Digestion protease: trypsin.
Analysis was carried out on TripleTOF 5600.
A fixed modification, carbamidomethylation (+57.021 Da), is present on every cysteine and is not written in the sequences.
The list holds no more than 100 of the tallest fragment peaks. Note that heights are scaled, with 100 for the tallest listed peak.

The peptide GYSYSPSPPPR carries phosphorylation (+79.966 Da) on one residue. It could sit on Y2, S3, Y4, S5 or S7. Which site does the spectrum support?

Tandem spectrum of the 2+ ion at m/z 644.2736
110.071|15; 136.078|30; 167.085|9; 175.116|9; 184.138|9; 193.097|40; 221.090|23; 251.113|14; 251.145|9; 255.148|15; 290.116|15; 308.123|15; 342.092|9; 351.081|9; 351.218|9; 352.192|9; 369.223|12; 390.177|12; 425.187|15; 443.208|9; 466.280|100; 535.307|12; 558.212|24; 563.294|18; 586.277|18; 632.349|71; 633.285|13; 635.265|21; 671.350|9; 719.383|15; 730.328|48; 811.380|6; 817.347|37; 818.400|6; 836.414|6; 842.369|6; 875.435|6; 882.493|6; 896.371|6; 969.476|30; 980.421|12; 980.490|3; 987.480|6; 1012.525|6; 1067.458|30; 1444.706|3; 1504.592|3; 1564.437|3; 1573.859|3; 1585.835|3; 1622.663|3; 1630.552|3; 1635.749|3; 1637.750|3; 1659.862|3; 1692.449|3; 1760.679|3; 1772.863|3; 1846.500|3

The assignment to S7 agrees with b5 at 558.212, y5 at 633.285 and y6 at 730.328, while the assignment to S5 does not. b5 at 558.212, y6 at 730.328 and y7 at 817.347 will fit S7 but will not fit Y4. Putting the modification on S7 matches b5 at 558.212, y6 at 730.328 and y7 at 817.347; putting it on S3 does not. Site assignment: S7 (GYSYSPS[+79.9663]PPPR).

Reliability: almost certain, 99%
Labelled peaks: 175.116 is y1, 369.223 is y3, 466.280 is y4, 633.285 is y5, 730.328 is y6, 817.347 is y7, 980.421 is y8, 1067.458 is y9, 221.090 is b2, 308.123 is b3, 558.212 is b5, 255.148 is y2-NH3, 352.192 is y3-NH3, 535.307 is y5-H3PO4, 632.349 is y6-H3PO4, 719.383 is y7-H3PO4, 969.476 is y9-H3PO4, 290.116 is b3-H2O, 193.097 is a2, 635.265 is prec-H2O²⁺, 136.078 is imm. Y